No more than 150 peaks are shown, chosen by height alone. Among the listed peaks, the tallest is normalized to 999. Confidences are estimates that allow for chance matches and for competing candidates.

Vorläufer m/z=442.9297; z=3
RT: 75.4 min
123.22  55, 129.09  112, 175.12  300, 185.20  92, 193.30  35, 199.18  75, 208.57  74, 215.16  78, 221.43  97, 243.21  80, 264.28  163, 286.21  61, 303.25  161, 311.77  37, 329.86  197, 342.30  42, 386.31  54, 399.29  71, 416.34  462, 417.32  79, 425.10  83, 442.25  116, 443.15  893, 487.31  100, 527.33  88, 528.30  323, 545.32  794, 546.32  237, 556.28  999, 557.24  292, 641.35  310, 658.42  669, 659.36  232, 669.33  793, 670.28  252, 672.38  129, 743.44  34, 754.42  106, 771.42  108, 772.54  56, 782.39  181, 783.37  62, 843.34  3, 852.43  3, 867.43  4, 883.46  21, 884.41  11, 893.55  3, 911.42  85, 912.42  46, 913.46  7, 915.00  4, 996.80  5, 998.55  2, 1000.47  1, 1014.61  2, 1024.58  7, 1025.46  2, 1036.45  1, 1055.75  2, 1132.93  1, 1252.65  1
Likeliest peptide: QKIADLIEQIR (70%); QKIADLEIQIR (5%)
Neutral mass: 1325.767 Da
Annotated peaks (first sequence): 129.09 (b2(2+)); 175.12 (y1); 208.57 (y3(2+)); 221.43 (b4(2+)); 329.86 (y5(2+)); 342.30 (a3); 386.31 (y6(2+)); 399.29 (y3-NH3); 416.34 (y3); 417.32 (y3 M+1); 545.32 (y4); 546.32 (y4 M+1); 556.28 (b5); 557.24 (b5 M+1); 641.35 (y5-NH3 or a6); 658.42 (y5); 659.36 (y5 M+1); 669.33 (b6); 670.28 (b6 M+1); 754.42 (y6-NH3 or a7); 771.42 (y6); 772.54 (y6 M+1); 782.39 (b7); 783.37 (b7 M+1); 883.46 (a8); 911.42 (b8); 912.42 (b8 M+1)

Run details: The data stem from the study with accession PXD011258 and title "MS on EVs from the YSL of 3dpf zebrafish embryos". The sample comes from Danio rerio. The sample: material: extracellular vesicles. Proteolysis was carried out with trypsin. Setup: LTQ Orbitrap, HCD. Fragment tolerance: 0.5 m/z.